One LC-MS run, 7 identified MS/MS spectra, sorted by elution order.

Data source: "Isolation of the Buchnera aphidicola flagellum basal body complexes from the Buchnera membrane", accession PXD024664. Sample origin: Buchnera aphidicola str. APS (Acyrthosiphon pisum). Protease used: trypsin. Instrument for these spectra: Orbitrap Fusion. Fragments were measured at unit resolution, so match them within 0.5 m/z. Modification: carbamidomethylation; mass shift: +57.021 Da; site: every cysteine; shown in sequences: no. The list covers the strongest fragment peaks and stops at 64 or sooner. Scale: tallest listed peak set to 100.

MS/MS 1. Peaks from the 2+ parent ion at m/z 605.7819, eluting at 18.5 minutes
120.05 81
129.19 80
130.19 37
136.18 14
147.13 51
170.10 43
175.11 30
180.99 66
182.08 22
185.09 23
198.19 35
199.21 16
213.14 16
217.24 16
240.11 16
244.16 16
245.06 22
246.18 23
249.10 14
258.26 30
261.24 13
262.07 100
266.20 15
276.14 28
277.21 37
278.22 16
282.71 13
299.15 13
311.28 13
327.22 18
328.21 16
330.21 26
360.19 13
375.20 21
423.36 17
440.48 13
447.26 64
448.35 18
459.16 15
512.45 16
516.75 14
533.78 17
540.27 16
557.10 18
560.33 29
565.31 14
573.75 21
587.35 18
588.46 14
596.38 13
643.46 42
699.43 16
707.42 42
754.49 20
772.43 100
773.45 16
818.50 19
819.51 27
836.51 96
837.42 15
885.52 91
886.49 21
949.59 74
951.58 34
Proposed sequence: NM(+15.99)IEM(+15.99)ISNAR
Probability correct: 99%
Protein: Flagellar basal-body rod protein FlgF (flgF, P57423)
Annotation: y1 at 175.11, b2-H2O at 244.16, b2-NH3 at 245.06, y2 at 246.18, b2 at 262.07, y3 at 360.19, b3 at 375.20, y4 at 447.26, y4 isotope at 448.35, y5 at 560.33, y6 at 707.42, y7 at 836.51, y7 isotope at 837.42, y8 at 949.59

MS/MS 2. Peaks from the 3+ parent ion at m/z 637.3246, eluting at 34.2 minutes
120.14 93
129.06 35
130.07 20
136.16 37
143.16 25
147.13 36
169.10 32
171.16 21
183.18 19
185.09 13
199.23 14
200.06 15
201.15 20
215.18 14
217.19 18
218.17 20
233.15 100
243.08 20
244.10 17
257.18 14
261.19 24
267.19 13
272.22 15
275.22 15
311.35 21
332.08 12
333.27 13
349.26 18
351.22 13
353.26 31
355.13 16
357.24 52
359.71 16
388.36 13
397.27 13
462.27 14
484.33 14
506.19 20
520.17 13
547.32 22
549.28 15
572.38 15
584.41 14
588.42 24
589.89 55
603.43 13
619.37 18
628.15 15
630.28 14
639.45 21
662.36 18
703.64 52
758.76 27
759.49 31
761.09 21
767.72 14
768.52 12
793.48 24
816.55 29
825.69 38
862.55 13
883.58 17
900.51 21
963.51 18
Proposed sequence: FIEGSYTSYYDKVPLK
Probability correct: 90%
Protein: 2,3,4,5-tetrahydropyridine-2,6-dicarboxylate N-succinyltransferase (dapD, P57323)
Annotation: Imm-F at 120.14, y1-H2O at 129.06, Imm-Y at 136.16, y1 at 147.13, a2 at 233.15, b2-H2O or y2-NH3 at 243.08, b2 at 261.19, y3 at 357.24, y5 at 584.41, y13^2 at 761.09, y14^2 at 825.69, y7 at 862.55

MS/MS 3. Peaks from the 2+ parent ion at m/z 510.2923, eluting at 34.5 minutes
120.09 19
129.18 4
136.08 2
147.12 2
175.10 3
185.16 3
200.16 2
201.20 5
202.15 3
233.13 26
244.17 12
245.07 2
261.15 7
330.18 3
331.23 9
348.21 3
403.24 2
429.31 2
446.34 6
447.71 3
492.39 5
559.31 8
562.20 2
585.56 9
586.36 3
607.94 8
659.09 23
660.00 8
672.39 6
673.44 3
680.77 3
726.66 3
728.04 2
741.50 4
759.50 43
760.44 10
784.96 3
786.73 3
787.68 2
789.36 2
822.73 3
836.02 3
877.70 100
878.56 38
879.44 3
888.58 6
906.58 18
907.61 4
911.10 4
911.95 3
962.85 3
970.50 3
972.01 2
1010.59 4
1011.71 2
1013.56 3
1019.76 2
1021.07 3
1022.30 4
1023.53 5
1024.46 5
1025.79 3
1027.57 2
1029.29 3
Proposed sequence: IFSLIDSPK
Probability correct: 99%
Protein: Multidrug resistance-like ATP-binding protein MdlB (mdlB, P57552)
Annotation: Imm-F at 120.09, y1-H2O at 129.18, y1 at 147.12, a2 at 233.13, y2 at 244.17, b2 at 261.15, b3-H2O at 330.18, y3 at 331.23, b3 at 348.21, y4-NH3 at 429.31, y4 at 446.34, y5 at 559.31, y6 at 672.39, y6 isotope at 673.44, y7-H2O at 741.50, y7 at 759.50, y7 isotope at 760.44, y8-H2O at 888.58, y8 at 906.58, y8 isotope at 907.61

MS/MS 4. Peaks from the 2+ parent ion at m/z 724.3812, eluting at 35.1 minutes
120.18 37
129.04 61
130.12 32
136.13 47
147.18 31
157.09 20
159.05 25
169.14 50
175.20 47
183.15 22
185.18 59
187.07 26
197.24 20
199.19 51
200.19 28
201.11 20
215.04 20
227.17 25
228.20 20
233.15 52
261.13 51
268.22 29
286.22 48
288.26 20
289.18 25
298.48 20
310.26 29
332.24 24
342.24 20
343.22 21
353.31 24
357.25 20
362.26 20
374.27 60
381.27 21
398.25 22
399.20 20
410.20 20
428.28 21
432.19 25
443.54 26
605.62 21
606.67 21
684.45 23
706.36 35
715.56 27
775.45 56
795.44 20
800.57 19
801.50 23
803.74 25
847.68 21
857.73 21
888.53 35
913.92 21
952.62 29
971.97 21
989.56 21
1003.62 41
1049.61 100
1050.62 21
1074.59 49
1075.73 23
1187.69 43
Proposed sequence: M(+15.99)LLADIGINTTNR
Probability correct: 99%
Protein: Signal recognition particle receptor FtsY (ftsY, P57137)
Annotation: a1 at 120.18, y1-H2O at 157.09, y1 at 175.20, a2 at 233.15, b2 at 261.13, y2 at 289.18, b3 at 374.27, precursor-H2O^2 at 715.56, y7 at 775.45, y8 at 888.53, y9 at 1003.62, y10 at 1074.59, y10 isotope at 1075.73, y11 at 1187.69

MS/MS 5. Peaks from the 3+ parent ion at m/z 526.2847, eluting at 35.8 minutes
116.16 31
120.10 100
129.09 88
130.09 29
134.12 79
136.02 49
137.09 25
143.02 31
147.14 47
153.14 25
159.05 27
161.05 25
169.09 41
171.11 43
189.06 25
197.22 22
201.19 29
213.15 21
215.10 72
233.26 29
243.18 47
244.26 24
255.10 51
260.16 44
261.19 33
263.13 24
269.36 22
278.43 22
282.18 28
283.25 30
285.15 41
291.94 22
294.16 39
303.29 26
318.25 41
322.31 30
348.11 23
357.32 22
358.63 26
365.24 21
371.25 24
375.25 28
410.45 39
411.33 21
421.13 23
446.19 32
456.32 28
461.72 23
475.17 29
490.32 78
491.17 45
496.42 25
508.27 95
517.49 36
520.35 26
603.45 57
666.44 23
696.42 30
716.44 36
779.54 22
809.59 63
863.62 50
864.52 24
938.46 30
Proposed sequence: KLPAIQM(+15.99)LEENFK
Probability correct: 99%
Protein: Phosphoglycerate kinase (pgk, P57525)
Annotation: Imm-F at 120.10, y1-H2O at 129.09, y1 at 147.14, y4^2 at 269.36, y2 at 294.16, b3-NH3 at 322.31, b4 at 410.45, b8^2 at 456.32, y5 at 666.44, y6 at 779.54

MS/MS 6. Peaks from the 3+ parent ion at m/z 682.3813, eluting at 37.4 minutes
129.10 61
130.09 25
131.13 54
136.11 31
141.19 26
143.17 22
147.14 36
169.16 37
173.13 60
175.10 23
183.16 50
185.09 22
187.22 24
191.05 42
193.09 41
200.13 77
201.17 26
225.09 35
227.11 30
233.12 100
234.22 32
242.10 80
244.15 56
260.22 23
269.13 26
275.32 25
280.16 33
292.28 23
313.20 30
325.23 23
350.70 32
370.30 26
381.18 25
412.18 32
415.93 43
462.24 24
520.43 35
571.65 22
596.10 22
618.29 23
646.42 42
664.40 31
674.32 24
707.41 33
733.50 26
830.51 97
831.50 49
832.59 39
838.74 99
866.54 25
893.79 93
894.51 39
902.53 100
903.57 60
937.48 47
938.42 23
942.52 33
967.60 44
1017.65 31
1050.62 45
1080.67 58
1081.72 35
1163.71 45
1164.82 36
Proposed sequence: LQQPLNATVLTLDEAYKK
Probability correct: 90%
Protein: Carbamoyl phosphate synthase large chain (carB, P57244)
Annotation: y1-H2O at 129.10, Imm-Y at 136.11, y1 at 147.14, b2 at 242.10, y2 at 275.32, b3 at 370.30, y13^2 at 733.50, y15^2 at 838.74, y7 or b8 at 866.54, y16^2 at 902.53, y8 at 967.60, y9 at 1080.67, y9 isotope at 1081.72

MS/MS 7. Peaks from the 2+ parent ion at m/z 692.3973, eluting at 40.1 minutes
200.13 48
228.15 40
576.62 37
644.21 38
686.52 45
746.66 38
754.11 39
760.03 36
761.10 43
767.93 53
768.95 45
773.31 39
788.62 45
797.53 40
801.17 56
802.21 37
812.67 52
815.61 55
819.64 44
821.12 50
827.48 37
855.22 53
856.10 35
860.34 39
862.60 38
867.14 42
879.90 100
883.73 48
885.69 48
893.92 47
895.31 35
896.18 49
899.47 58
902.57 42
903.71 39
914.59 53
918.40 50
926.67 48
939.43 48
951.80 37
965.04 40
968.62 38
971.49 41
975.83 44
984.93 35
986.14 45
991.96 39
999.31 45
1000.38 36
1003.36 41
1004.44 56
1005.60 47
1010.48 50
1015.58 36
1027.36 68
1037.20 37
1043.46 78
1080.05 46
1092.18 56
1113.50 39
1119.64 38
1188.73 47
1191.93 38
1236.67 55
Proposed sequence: NILEVETPILSR
Probability correct: 95%
Protein: Elongation factor P--(R)-beta-lysine ligase (epmA, P57642)
Annotation: a2 at 200.13, b2 at 228.15, y6 at 686.52, y7 at 815.61, y8 at 914.59, y9 at 1043.46